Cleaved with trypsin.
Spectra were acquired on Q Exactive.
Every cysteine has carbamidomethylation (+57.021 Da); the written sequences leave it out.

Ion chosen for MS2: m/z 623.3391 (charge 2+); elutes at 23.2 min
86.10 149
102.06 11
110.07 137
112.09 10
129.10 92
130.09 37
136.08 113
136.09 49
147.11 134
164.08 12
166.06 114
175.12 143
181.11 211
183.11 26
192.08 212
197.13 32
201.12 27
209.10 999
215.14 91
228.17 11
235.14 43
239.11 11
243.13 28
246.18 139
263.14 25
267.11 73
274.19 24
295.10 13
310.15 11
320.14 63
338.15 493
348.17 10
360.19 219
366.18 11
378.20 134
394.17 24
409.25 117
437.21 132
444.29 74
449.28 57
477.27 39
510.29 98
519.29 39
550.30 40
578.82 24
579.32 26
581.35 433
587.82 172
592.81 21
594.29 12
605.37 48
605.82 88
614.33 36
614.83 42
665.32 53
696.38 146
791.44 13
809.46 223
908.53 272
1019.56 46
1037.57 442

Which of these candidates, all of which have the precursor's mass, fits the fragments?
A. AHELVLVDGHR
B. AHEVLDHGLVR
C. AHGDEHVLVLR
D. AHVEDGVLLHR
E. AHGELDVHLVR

AHEVLDHGLVR, option B. Matches (b and y ions) = 9 for A, 15 for B, 5 for C, 7 for D and 6 for E.

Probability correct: 0.99
Peak labels: y1 at 175.12, y2 at 274.19, y4 at 444.29, y5 at 581.35, y6 at 696.38, y7 at 809.46, y8 at 908.53, y9 at 1037.57, y9²⁺ at 519.29, y10²⁺ at 587.82, b2 at 209.10, b3 at 338.15, b4 at 437.21, b5 at 550.30, b6 at 665.32, y9-H2O at 1019.56, y9-H2O²⁺ at 510.29, y10-H2O²⁺ at 578.82, b3-H2O at 320.14, a2 at 181.11, a3 at 310.15, parent-H2O²⁺ at 614.33, parent-NH3²⁺ at 614.83, int. HE-CO at 239.11, int. HE at 267.11, int. HEV-H2O at 348.17, int. HEV at 366.18, imm. L/I at 86.10, imm. E at 102.06, imm. H at 110.07, imm. R-NH3 at 112.09, y10-H2O²⁺+i at 579.32